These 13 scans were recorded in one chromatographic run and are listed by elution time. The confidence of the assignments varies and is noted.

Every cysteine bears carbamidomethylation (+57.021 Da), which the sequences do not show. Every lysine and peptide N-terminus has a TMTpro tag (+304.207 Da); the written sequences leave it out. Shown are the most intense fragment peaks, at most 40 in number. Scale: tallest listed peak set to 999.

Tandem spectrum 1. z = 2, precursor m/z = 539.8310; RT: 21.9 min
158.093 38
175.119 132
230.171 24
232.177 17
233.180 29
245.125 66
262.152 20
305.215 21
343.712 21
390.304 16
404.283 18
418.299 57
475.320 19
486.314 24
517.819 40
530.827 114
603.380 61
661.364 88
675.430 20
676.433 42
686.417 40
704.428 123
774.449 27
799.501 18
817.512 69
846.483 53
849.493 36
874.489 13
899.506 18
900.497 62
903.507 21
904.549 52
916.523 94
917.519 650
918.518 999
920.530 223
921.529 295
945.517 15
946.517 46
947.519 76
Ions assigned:
m/z 175.119: y1 +R
m/z 262.152: y2 +S
m/z 661.364: y6
m/z 418.299: b1 +L
m/z 475.320: b2 +G
m/z 603.380: b3 +Q
m/z 704.428: b4 +T
m/z 817.512: b5 +I
m/z 904.549: b6 +S
m/z 158.093: y1-17
m/z 245.125: y2-17
m/z 686.417: b4-18
m/z 799.501: b5-18
m/z 390.304: a1
m/z 676.433: a4
m/z 530.827: p-18(2+)
m/z 305.215: intact tag
Peptide candidates:
1. LGQTISR (confidence 99%)
Mass error: +0.7 ppm
Neutral mass: 1077.647 Da

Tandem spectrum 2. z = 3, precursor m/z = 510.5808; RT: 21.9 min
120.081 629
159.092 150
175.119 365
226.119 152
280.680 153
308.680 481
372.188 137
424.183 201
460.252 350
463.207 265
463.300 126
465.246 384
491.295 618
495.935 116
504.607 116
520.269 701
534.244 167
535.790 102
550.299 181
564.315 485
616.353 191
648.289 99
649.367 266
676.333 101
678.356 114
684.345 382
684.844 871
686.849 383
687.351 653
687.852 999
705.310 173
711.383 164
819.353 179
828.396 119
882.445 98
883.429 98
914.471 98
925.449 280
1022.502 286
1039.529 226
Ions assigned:
m/z 175.119: y1 +R
m/z 463.207: y4 +GAC
m/z 534.244: y5 +A
m/z 648.289: y6 +N
m/z 705.310: y7 +G
m/z 819.353: y8 +N
m/z 465.246: b1 +C
m/z 564.315: b2 +V
m/z 711.383: b3 +F
m/z 882.445: b5 +NG
m/z 120.081: immonium F
Peptide candidates:
1. CVFNGNAGACR (confidence 99%)
Mass error: +0.4 ppm
Neutral mass: 1528.721 Da
Apparently also in the isolation window: WPPNDRPSTR/3 at m/z 510.61, with y4 460.252, y5 616.353, b5 914.471, y9 1039.529

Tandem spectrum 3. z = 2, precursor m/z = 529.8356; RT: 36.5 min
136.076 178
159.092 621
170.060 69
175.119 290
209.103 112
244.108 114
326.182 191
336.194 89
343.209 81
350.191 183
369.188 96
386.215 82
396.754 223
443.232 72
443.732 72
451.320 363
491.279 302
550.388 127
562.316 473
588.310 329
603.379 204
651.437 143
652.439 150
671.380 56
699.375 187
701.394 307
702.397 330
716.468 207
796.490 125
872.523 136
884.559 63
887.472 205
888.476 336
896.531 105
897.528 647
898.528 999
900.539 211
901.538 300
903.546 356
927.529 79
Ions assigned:
m/z 175.119: y1 +R
m/z 343.209: y3 +PA
m/z 603.379: b3 +GLQ
m/z 716.468: b4 +I
m/z 884.559: b6 +PA
m/z 326.182: y3-17
m/z 796.490: b5-17
Peptide candidates:
1. GLQIPAR (confidence 75%)
Neutral mass: 1057.657 Da

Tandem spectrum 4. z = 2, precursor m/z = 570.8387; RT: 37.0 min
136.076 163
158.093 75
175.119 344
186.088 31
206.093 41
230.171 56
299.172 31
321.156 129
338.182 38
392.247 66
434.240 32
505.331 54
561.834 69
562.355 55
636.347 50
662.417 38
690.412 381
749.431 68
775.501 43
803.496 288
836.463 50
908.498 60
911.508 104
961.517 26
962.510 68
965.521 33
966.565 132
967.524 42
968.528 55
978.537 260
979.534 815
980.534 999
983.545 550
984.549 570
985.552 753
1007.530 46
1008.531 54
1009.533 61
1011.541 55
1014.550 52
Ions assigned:
m/z 175.119: y1 +R
m/z 338.182: y2 +Y
m/z 636.347: y5 +GQI
m/z 749.431: y6 +L
m/z 392.247: b1 +S
m/z 505.331: b2 +L
m/z 562.355: b3 +G
m/z 690.412: b4 +Q
m/z 803.496: b5 +I
m/z 966.565: b6 +Y
m/z 158.093: y1-17
m/z 321.156: y2-17
m/z 434.240: y3-17
m/z 662.417: a4
m/z 775.501: a5
m/z 561.834: p-18(2+)
m/z 299.172: int(LGQ)
m/z 136.076: immonium Y
Peptide candidates:
1. SLGQIYR (confidence 85%)
2. SLGQLYR (confidence 10%)
The I/L forms fit the peaks equally well.
Mass error: +0.4 ppm
Neutral mass: 1139.663 Da

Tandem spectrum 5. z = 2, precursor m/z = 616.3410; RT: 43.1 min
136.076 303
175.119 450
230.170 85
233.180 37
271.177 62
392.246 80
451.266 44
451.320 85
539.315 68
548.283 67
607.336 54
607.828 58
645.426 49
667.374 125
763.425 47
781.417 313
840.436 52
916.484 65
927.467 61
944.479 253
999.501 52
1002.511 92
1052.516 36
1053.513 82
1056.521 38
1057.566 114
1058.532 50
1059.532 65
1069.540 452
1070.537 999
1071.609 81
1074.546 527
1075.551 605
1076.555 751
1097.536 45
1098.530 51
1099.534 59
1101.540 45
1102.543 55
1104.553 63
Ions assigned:
m/z 175.119: y1 +R
m/z 451.266: y3 +YI
m/z 840.436: y6 +FQN
m/z 392.246: b1 +S
m/z 539.315: b2 +F
m/z 667.374: b3 +Q
m/z 781.417: b4 +N
m/z 944.479: b5 +Y
m/z 1057.566: b6 +I
m/z 271.177: y2-17
m/z 548.283: y4-17
m/z 916.484: a5
m/z 607.336: p-18(2+)
m/z 607.828: p-17(2+)
m/z 136.076: immonium Y
Peptide candidates:
1. SFQNYIR (confidence 99%)
Mass error: -0.6 ppm
Neutral mass: 1230.667 Da

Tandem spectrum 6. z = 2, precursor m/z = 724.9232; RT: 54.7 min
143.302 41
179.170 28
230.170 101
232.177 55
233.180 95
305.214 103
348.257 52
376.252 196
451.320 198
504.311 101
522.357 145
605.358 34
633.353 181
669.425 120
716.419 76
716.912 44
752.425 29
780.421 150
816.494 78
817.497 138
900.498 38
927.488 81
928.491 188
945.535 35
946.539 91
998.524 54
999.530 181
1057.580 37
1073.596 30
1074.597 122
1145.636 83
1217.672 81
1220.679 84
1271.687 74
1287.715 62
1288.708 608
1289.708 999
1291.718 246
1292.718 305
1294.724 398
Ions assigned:
m/z 451.320: y1 +K
m/z 522.357: y2 +A
m/z 669.425: y3 +F
m/z 816.494: y4 +F
m/z 945.535: y5 +E
m/z 1073.596: y6 +Q
m/z 376.252: b1 +A
m/z 504.311: b2 +Q
m/z 633.353: b3 +E
m/z 780.421: b4 +F
m/z 927.488: b5 +F
m/z 998.524: b6 +A
m/z 348.257: a1
m/z 605.358: a3
m/z 752.425: a4
m/z 305.214: intact tag
Peptide candidates:
1. AQEFFAK (confidence 99%)
Mass error: -0.1 ppm
Neutral mass: 1447.832 Da

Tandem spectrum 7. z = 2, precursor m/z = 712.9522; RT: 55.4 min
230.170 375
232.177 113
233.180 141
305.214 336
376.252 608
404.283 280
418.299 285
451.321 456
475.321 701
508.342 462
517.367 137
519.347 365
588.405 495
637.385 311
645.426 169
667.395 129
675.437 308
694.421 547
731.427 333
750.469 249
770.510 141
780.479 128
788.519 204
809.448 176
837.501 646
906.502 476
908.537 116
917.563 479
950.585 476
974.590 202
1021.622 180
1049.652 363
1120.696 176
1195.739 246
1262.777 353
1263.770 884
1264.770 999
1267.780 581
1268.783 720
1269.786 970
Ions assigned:
m/z 451.321: y1 +K
m/z 667.395: y3 +TD
m/z 780.479: y4 +I
m/z 908.537: y5 +Q
m/z 1021.622: y6 +L
m/z 404.283: b1 +V
m/z 517.367: b2 +L
m/z 645.426: b3 +Q
m/z 974.590: b6 +ITD
m/z 305.214: intact tag
Peptide candidates:
1. VLQITDK (confidence 90%)
Mass error: +0.2 ppm
Neutral mass: 1423.890 Da

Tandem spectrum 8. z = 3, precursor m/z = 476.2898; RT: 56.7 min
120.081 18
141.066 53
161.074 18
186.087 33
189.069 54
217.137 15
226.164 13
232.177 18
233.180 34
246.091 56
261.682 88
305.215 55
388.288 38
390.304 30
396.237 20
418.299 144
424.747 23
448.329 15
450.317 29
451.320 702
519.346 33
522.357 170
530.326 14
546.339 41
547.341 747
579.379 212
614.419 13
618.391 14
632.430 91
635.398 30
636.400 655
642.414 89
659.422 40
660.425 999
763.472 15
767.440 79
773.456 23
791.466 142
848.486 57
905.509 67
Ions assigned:
m/z 451.320: y1 +K
m/z 226.164: y1(2+)
m/z 522.357: y2 +A
m/z 261.682: y2(2+)
m/z 579.379: y3 +G
m/z 636.400: y4 +G
m/z 767.440: y5 +M
m/z 418.299: b1 +I
m/z 547.341: b2 +E
m/z 660.425: b3 +I
m/z 791.466: b4 +M
m/z 848.486: b5 +G
m/z 905.509: b6 +G
m/z 618.391: y4-18
m/z 642.414: b3-18
m/z 773.456: b4-18
m/z 390.304: a1
m/z 519.346: a2
m/z 632.430: a3
m/z 763.472: a4
m/z 161.074: int(MG-28)
m/z 186.087: int(GGA)
m/z 189.069: int(MG)
m/z 246.091: int(MGG)
m/z 305.215: intact tag
Peptide candidates:
1. IEIMGGAK (confidence 99%)
Mass error: -2.4 ppm
Neutral mass: 1425.848 Da

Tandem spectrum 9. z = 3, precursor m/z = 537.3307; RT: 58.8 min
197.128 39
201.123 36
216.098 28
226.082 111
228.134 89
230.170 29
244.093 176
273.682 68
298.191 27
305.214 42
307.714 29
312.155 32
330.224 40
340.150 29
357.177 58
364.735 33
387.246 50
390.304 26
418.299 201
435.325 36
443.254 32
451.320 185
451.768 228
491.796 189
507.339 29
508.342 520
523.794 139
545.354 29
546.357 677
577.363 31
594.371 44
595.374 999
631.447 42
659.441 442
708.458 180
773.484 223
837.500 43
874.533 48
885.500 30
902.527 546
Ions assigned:
m/z 451.320: y1 +K
m/z 508.342: y2 +G
m/z 595.374: y3 +S
m/z 298.191: y3(2+)
m/z 708.458: y4 +L
m/z 837.500: y5 +E
m/z 418.299: b1 +L
m/z 546.357: b2 +Q
m/z 659.441: b3 +I
m/z 773.484: b4 +N
m/z 902.527: b5 +E
m/z 577.363: y3-18
m/z 885.500: b5-17
m/z 390.304: a1
m/z 631.447: a3
m/z 874.533: a5
m/z 201.123: int(LS)
m/z 216.098: int(NE-28)
m/z 226.082: int(NE-18)
m/z 228.134: int(IN)
m/z 244.093: int(NE)
m/z 357.177: int(INE)
m/z 305.214: intact tag
Peptide candidates:
1. LQINELSGK (confidence 99%)
Mass error: +0.4 ppm
Neutral mass: 1608.970 Da

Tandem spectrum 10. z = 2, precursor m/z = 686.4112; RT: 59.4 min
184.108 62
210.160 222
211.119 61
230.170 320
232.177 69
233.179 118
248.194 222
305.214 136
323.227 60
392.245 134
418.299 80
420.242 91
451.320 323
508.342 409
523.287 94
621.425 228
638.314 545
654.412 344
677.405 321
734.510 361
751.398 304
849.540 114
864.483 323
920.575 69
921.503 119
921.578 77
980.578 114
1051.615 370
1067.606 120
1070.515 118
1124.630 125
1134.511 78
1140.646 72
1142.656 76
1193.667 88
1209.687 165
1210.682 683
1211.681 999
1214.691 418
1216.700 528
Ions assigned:
m/z 451.320: y1 +K
m/z 508.342: y2 +G
m/z 621.425: y3 +L
m/z 734.510: y4 +L
m/z 849.540: y5 +D
m/z 980.578: y6 +M
m/z 392.245: b1 +S
m/z 523.287: b2 +M
m/z 638.314: b3 +D
m/z 751.398: b4 +L
m/z 864.483: b5 +L
m/z 921.503: b6 +G
m/z 677.405: p-18(2+)
m/z 305.214: intact tag
Peptide candidates:
1. SMDLLGK (confidence 99%)
Mass error: -0.7 ppm
Neutral mass: 1370.808 Da

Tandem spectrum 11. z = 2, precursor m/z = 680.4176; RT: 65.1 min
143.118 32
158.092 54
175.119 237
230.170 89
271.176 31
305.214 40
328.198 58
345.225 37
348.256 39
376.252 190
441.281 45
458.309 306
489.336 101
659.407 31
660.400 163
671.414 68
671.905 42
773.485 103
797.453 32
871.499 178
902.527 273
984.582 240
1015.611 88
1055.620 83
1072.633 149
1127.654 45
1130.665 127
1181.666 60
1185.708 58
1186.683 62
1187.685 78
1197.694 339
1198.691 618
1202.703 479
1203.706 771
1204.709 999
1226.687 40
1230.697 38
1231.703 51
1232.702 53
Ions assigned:
m/z 175.119: y1 +R
m/z 345.225: y3 +GI
m/z 458.309: y4 +L
m/z 871.499: y8
m/z 984.582: y9 +I
m/z 376.252: b1 +A
m/z 489.336: b2 +I
m/z 660.400: b4 +GN
m/z 773.485: b5 +I
m/z 902.527: b6 +E
m/z 1015.611: b7 +L
m/z 1072.633: b8 +G
m/z 1185.708: b9 +I
m/z 158.092: y1-17
m/z 271.176: y2-17
m/z 328.198: y3-17
m/z 441.281: y4-17
m/z 797.453: y7-17
m/z 348.256: a1
m/z 671.414: p-18(2+)
m/z 671.905: p-17(2+)
m/z 305.214: intact tag
Peptide candidates:
1. AIGNIELGIR (confidence 99%)
Mass error: +0.0 ppm
Neutral mass: 1358.821 Da

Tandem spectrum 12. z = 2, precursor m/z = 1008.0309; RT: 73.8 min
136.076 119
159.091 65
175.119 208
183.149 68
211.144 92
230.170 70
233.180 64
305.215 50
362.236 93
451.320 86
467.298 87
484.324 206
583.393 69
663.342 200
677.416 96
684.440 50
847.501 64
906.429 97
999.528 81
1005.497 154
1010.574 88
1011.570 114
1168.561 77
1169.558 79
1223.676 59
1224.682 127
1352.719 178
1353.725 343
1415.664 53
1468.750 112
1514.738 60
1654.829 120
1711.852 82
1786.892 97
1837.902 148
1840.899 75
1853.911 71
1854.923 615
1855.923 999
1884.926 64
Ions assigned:
m/z 175.119: y1 +R
m/z 484.324: y4 +PLV
m/z 583.393: y5 +V
m/z 684.440: y6 +T
m/z 847.501: y7 +Y
m/z 1010.574: y8 +Y
m/z 1223.676: y10 +NV
m/z 1352.719: y11 +E
m/z 362.236: b1 +G
m/z 663.342: b3 +WD
m/z 906.429: b5 +EN
m/z 1005.497: b6 +V
m/z 1168.561: b7 +Y
m/z 467.298: y4-17
m/z 136.076: immonium Y
m/z 159.091: immonium W
m/z 305.215: intact tag
m/z 1169.558: b7+i
Peptide candidates:
1. GWDENVYYTVPLVR (confidence 99%)
Mass error: -0.6 ppm
Neutral mass: 2014.047 Da

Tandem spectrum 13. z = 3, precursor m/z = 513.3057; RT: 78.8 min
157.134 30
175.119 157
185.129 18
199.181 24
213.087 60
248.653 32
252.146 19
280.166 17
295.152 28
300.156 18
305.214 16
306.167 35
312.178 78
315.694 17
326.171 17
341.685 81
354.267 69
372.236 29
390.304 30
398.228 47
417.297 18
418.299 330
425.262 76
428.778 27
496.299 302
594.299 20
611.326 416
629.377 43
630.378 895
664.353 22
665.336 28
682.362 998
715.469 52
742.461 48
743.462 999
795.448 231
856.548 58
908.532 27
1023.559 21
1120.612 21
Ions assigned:
m/z 175.119: y1 +R
m/z 312.178: y2 +H
m/z 425.262: y3 +L
m/z 496.299: y4 +A
m/z 248.653: y4(2+)
m/z 611.326: y5 +D
m/z 306.167: y5(2+)
m/z 682.362: y6 +A
m/z 341.685: y6(2+)
m/z 795.448: y7 +I
m/z 398.228: y7(2+)
m/z 908.532: y8 +L
m/z 1023.559: y9 +D
m/z 1120.612: y10 +P
m/z 418.299: b1 +L
m/z 630.378: b3 +PD
m/z 743.462: b4 +L
m/z 856.548: b5 +I
m/z 295.152: y2-17
m/z 594.299: y5-17
m/z 664.353: y6-18
m/z 665.336: y6-17
m/z 390.304: a1
m/z 715.469: a4
m/z 157.134: int(IA-28)
m/z 185.129: int(IA)
m/z 213.087: int(PD)
m/z 300.156: int(IAD)
m/z 326.171: int(PDL)
m/z 305.214: intact tag
Peptide candidates:
1. LPDLIADALHR (confidence 99%)
Mass error: +0.3 ppm
Neutral mass: 1536.895 Da

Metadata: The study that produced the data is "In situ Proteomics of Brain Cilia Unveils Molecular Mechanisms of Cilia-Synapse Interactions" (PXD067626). The biological material was derived from Mus musculus. The sample: extract: streptavidin-enriched biotinylated proteins; fraction: fraction 8. The proteins had been digested by trypsin. The spectra were recorded with HCD fragmentation.